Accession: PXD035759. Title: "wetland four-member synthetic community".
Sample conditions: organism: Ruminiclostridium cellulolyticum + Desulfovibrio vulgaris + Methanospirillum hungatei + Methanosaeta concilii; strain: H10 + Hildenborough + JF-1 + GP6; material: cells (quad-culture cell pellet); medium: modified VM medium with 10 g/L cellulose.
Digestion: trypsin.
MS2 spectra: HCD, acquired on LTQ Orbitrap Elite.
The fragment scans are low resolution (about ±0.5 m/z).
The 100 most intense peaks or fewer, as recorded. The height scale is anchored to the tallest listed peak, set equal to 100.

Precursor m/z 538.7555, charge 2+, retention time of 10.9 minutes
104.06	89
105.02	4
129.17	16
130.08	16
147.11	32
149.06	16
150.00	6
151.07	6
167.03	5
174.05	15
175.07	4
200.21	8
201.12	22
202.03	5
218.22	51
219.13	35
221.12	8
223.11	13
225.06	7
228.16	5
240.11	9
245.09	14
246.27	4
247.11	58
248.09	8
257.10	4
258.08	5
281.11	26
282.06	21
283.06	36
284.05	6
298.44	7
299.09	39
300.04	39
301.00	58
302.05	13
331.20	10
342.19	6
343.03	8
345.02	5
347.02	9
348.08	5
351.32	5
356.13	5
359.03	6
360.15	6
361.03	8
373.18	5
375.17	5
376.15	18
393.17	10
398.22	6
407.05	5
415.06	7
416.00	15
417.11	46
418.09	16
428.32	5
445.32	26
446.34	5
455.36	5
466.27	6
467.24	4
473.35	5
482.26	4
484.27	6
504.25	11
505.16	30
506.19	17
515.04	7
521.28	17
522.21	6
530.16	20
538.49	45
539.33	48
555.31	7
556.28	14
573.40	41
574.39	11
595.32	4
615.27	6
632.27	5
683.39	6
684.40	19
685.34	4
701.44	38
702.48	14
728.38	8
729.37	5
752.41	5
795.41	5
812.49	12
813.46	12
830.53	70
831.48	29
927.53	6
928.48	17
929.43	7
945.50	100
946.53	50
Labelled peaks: y1 147.11 | y2 218.22 | y3 331.20 | y4 445.32 | y4^2+ 223.11 | y5 573.40 | y6 701.44 | y7 830.53 | y7^2+ 416.00 | y8 945.50 | b2 247.11 | b3 376.15 | b4 504.25 | b5 632.27 | y1-H2O 129.17 | y2-H2O 200.21 | y2-NH3 201.12 | y4-NH3 428.32 | y6-H2O 683.39 | y6-NH3 684.40 | y7-H2O 812.49 | y7-NH3 813.46 | y8-H2O 927.53 | y8-NH3 928.48 | b5-NH3 615.27 | b6-H2O 728.38 | y4 isotope 446.34 | y5 isotope 574.39 | y6-NH3 isotope 685.34 | y6 isotope 702.48 | y7 isotope 831.48 | y8-NH3 isotope 929.43 | y8 isotope 946.53
Proposed peptide: MDEQQNIAK
Certainty: 99%
Runners-up: nothing close
Mods: none; Formula: C43H73N13O17S; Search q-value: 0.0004; Source protein: Valine--tRNA ligase (valS, B8I0I1)